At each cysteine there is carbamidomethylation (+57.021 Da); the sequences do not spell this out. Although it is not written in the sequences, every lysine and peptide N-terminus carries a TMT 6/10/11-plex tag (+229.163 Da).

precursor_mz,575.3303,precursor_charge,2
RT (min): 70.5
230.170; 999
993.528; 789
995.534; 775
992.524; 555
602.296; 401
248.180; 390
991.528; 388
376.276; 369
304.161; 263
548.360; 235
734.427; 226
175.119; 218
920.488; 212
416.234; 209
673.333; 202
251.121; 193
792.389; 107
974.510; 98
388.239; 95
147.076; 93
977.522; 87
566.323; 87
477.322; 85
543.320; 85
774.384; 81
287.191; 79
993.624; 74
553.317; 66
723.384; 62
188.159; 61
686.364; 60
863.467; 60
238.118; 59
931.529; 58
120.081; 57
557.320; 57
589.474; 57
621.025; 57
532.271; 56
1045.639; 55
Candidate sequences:
  GEGEATK: confident
Mods: only the fixed ones
Chemical formula: C43[13C]8H86N10[15N]2O17
Calculated mass: 1148.6443 Da
Error: +1.5 ppm
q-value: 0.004
Protein match: Glucose-6-phosphate 1-dehydrogenase (G6PD, P11413)
Organism: Homo sapiens
Peptide ends: one end was not made by the enzyme
Stretches of unproven order: G3-E4
Peak annotations: cleaved tag (230.17); b4 (602.30); y1 (376.28); y3 (548.36); y5 (734.43); b2 (416.23); b5 (673.33); a2 (388.24); prec-H2O^2 (566.32); y2 (477.32); b6 (774.38); b1 (287.19); y6 (863.47)

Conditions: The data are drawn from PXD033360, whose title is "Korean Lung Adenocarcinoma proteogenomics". Species: Homo sapiens. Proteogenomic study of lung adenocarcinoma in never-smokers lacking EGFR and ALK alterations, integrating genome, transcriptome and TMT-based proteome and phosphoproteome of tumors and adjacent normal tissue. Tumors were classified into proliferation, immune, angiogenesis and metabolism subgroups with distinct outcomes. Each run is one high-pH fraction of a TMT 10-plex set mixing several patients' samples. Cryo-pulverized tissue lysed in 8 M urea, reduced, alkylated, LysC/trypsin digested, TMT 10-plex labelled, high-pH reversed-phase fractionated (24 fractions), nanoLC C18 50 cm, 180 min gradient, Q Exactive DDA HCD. Recorded for this sample: material: lung tissue; clinical group: never-smoker lung adenocarcinoma without EGFR or ALK alteration; extract: tryptic peptides, high-pH reversed-phase fraction, global proteome; fraction: 10. The digestion used trypsin. Setup: Q Exactive, HCD.